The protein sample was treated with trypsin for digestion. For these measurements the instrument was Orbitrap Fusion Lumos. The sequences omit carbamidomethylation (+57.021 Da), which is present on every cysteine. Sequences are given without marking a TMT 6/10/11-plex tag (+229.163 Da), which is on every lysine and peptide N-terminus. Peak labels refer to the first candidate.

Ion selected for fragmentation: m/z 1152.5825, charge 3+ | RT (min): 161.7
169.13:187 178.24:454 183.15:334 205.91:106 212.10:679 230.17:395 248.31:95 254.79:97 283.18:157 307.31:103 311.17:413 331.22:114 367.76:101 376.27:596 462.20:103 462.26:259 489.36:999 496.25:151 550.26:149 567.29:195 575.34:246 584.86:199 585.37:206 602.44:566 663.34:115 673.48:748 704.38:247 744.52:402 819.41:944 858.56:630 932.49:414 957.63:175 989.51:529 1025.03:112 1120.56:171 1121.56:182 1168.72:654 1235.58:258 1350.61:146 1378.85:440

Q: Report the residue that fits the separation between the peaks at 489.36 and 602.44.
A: The spacing of 113.08 matches leucine or isoleucine (L/I), whose residue mass is 113.08.

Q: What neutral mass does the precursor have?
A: (m/z − 1.00728) × 3 = 3454.726 Da.

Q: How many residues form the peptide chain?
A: The peptide is 28 residues long.

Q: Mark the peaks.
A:
- 376.27: y1 +K
- 489.36: y2 +L
- 602.44: y3 +I
- 673.48: y4 +A
- 744.52: y5 +A
- 858.56: y6 +N
- 957.63: y7 +V
- 1168.72: y9 +PN
- 584.86: y9++
- 1378.85: y11 +PL
- 331.22: b1 +T
- 462.26: b2 +M
- 575.34: b3 +L
- 704.38: b4 +E
- 819.41: b5 +D
- 932.49: b6 +L
- 989.51: b7 +G
- 1120.56: b8 +M
- 1235.58: b9 +D
- 1350.61: b10 +D
- 212.10: internal PN
- 311.17: internal PNV
- 496.25: internal PNVNA
- 567.29: internal PNVNAA
- 230.17: tag ion
- 585.37: y9++ isotope
- 1121.56: b8 isotope

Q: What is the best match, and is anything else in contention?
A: TMLEDLGMDDEGDDDPVPLPNVNAAILK (confidence 99%)

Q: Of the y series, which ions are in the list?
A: y1, y2, y3, y4, y5, y6, y7, y9 and y11.

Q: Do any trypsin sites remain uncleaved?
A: No missed sites.

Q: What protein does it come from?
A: S-phase kinase-associated protein 1 (SKP1, A0ABI7Z9Y1), residues 29 to 56.

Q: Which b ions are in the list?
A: b1, b2, b3, b4, b5, b6, b7, b8, b9 and b10.